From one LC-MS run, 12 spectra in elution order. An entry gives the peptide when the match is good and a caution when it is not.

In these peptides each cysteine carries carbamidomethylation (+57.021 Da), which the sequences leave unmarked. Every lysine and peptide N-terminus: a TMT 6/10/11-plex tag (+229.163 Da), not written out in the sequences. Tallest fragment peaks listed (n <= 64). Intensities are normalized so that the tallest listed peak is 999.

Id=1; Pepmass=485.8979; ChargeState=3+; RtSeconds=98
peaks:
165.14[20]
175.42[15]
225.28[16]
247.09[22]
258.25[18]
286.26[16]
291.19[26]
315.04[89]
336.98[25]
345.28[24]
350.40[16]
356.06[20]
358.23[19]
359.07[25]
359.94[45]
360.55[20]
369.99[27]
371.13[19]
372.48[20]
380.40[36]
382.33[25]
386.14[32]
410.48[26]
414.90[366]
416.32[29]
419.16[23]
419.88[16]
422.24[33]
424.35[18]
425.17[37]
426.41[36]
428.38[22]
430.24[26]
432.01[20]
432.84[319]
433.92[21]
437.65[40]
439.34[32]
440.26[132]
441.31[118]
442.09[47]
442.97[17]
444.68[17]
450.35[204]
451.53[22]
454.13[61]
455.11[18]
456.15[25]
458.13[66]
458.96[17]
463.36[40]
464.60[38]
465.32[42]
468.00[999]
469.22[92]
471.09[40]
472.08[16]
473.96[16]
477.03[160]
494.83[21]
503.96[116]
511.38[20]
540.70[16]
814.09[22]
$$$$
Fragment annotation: no assignments
Call: no peptide assigned

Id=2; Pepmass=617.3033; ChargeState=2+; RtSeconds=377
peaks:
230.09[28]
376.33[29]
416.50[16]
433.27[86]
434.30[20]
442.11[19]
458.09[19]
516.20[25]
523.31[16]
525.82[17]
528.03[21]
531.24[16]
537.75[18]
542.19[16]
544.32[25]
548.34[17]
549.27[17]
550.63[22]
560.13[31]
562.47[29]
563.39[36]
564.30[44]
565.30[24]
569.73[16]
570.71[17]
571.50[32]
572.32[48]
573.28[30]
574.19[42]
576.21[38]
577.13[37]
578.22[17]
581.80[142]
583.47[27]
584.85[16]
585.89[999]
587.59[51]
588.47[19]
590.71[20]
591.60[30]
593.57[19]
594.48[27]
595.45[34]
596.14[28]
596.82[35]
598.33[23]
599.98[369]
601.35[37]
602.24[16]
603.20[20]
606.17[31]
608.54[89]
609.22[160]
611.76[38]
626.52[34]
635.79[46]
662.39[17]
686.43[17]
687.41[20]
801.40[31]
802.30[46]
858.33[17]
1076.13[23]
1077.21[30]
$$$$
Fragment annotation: no assignments
Call: none found

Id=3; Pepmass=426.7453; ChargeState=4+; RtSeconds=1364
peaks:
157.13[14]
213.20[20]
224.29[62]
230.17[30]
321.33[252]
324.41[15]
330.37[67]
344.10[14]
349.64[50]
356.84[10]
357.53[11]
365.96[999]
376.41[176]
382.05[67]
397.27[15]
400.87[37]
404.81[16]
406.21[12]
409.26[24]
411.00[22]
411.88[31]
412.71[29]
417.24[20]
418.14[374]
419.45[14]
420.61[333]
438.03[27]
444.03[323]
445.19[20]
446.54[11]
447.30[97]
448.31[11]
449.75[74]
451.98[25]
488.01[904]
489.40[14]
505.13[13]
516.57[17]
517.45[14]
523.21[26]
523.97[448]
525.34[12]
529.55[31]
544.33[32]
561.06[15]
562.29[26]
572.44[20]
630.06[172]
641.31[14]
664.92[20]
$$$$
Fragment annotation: no assignments
Call: no reliable match

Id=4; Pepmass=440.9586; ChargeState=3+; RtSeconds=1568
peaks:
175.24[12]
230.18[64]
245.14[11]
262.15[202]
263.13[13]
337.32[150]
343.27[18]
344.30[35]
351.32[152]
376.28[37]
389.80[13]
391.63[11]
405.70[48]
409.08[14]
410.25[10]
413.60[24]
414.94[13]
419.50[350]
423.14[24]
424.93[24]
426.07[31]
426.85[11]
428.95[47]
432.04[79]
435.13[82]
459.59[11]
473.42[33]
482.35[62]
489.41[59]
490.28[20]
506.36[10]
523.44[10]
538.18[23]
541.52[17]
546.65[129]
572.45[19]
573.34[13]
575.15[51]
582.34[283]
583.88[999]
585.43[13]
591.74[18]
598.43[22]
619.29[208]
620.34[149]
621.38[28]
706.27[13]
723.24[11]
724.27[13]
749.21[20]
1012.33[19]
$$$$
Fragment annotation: 376.28 -> y1; 489.41 -> y2; 426.07 -> y5²⁺; 473.42 -> b6²⁺; 619.29 -> y3-NH3; 435.13 -> precursor-H2O³⁺; 490.28 -> y2 isotope
Call: LQTIFLK
Probability: 35%
Runners-up: NKIAFLR with an M+1 precursor, 15%; something unlisted, 50%

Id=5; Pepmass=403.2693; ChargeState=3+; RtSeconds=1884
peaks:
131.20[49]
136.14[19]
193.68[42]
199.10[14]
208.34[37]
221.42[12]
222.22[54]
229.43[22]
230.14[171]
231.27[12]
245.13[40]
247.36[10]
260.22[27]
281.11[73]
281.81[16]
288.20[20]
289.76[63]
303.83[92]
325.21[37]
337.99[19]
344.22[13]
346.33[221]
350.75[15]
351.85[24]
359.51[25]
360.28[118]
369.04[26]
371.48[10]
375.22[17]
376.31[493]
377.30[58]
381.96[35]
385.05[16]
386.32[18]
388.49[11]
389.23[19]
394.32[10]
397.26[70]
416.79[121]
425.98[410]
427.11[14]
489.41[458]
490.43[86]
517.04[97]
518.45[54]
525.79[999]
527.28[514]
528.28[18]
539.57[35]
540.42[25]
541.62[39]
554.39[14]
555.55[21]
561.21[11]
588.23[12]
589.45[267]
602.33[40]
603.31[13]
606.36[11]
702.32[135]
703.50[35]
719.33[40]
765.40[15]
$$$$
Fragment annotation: no assignments
Call: none found

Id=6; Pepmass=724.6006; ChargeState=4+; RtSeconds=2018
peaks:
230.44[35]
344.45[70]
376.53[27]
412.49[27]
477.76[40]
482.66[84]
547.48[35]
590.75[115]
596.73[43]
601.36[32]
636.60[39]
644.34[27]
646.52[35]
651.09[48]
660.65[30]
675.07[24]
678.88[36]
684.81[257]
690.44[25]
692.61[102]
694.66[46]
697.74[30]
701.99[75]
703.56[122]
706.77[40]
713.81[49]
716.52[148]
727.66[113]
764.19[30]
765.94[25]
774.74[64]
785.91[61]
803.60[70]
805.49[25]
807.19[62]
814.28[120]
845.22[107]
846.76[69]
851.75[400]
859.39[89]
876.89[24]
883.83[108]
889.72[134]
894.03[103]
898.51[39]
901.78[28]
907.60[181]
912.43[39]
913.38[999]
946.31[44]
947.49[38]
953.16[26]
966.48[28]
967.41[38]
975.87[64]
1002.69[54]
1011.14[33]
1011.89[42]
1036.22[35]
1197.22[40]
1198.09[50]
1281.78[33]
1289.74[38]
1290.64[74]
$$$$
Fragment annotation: no assignments
Call: none found

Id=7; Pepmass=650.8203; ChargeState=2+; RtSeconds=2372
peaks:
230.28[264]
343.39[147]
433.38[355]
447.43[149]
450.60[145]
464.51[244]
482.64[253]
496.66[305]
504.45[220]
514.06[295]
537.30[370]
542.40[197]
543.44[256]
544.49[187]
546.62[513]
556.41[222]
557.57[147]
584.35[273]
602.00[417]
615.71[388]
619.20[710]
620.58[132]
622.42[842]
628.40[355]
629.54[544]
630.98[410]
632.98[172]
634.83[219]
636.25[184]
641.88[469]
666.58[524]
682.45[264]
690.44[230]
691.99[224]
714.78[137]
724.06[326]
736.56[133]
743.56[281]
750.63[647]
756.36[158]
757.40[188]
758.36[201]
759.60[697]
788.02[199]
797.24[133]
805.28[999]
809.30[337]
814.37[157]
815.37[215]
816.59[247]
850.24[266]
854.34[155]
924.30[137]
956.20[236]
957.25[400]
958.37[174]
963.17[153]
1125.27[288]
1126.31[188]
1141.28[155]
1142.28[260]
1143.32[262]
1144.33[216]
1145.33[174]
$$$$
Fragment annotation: no assignments
Call: unidentified

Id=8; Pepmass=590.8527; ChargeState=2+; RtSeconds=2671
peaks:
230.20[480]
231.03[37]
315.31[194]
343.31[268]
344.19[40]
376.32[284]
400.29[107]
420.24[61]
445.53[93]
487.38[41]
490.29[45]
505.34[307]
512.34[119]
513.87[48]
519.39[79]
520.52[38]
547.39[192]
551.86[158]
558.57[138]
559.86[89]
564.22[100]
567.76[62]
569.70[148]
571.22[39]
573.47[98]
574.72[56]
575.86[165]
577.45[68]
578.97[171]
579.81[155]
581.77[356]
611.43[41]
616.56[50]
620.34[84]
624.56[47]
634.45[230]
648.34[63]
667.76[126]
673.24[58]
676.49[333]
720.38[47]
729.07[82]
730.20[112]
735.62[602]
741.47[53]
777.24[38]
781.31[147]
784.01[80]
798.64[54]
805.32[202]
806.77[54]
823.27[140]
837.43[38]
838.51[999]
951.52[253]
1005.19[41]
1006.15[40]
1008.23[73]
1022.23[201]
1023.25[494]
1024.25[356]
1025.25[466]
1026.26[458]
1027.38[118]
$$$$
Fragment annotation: no assignments
Call: no peptide assigned

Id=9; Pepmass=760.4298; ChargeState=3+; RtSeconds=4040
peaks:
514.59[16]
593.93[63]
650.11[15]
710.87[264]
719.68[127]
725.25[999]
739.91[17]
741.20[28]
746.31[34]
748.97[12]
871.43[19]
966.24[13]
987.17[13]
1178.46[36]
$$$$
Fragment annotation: no assignments
Call: no reliable match

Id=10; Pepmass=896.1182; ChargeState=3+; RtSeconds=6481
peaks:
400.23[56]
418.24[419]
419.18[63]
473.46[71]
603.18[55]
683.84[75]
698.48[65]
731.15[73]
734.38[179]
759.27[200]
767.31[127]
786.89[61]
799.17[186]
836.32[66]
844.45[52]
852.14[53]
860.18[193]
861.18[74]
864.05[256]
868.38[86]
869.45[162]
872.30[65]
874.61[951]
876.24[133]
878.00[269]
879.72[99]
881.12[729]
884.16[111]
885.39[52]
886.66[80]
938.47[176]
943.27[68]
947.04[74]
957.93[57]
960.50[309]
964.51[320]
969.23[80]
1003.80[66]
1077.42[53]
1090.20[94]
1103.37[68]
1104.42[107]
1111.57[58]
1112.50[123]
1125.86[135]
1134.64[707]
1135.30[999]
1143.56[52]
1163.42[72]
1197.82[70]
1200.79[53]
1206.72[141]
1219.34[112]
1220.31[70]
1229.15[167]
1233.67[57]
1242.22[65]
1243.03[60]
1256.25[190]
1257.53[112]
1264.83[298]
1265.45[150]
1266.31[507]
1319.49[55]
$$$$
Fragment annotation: no assignments
Call: unidentified

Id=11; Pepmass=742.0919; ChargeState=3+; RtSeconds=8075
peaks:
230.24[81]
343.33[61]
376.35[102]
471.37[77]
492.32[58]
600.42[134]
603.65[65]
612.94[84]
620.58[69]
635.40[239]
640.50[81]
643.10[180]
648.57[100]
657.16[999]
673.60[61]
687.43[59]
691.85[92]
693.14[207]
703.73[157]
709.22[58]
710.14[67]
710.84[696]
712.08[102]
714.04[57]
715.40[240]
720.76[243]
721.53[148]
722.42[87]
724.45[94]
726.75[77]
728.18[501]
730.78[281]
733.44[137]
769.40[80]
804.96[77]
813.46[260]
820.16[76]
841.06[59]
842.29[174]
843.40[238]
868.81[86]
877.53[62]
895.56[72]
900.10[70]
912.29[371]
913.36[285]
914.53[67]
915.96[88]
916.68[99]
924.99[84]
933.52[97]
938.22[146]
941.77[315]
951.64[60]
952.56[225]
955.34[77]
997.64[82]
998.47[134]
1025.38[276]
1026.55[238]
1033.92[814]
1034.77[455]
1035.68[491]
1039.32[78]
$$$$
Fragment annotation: 912.29 -> y7; 635.40 -> y8²⁺; 691.85 -> y9²⁺; 877.53 -> y12²⁺; 941.77 -> y13²⁺; 471.37 -> b2; 728.18 -> b4; 842.29 -> b5; 955.34 -> b6; 657.16 -> b7²⁺; 769.40 -> b9²⁺; 843.40 -> b10²⁺; 916.68 -> b11²⁺; 1025.38 -> b13²⁺
Call: LQEQNIKPQFFAFR
Probability: 98%
Modified residues: only the fixed ones
Calculated monoisotopic mass: 2223.2570 Da
Precursor error: -1.4 ppm

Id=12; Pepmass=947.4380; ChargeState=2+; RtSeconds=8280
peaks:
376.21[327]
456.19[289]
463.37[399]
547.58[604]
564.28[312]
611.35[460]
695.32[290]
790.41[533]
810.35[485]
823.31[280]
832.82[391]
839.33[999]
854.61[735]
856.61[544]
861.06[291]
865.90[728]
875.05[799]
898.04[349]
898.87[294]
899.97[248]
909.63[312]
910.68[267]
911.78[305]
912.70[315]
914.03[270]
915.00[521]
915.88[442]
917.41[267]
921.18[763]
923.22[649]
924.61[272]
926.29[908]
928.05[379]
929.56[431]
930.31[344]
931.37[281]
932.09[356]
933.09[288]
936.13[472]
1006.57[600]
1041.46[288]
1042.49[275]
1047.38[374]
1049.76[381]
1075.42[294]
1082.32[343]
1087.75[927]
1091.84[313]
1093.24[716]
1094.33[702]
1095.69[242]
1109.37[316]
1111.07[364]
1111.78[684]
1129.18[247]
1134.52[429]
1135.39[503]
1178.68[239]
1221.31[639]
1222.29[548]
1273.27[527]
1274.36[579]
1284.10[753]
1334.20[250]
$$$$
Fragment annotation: no assignments
Call: no confident match

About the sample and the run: Sample source (organism): Homo sapiens. Digested with trypsin. Acquisition: CID on Orbitrap Fusion. Fragment masses are of low resolution, good to about 0.5 m/z.